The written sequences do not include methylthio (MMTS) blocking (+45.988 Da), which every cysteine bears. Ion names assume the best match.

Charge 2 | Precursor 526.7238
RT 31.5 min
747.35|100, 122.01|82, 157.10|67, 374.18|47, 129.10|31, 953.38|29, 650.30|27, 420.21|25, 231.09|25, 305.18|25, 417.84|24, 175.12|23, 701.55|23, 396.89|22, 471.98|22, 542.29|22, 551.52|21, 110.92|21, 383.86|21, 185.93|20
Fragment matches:
129.10 → a2
157.10 → b2
305.18 → y3
374.18 → y7^2
420.21 → y4
650.30 → y6
747.35 → y7
953.38 → y9
Match: VGCPTEDTGK - near certain
Mods: only the fixed ones
Chemical formula: C41H69N11O17S2
Theoretical neutral mass: 1051.4314 Da
Precursor error: +1.5 ppm
Matched intensity: 52%
Backbone bonds with an ion: 6 of 9
From protein: Bile salt-activated lipase (Cel, Q64285)
Residues: 264-273
Protein's organism: Mus musculus
Precursor neutral mass: 1051.433 Da
Order not fixed by the main ion series: T5-E6, T8-K10

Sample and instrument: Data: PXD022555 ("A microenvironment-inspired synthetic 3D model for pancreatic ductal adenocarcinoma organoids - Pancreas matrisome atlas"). Material from Mus musculus was analysed. Recorded for this sample: strain: C57BL/6; material: pancreas; health: normal; extract: extracellular matrix proteins. For digestion, trypsin was used. Instrument for these spectra: Q Exactive HF-X.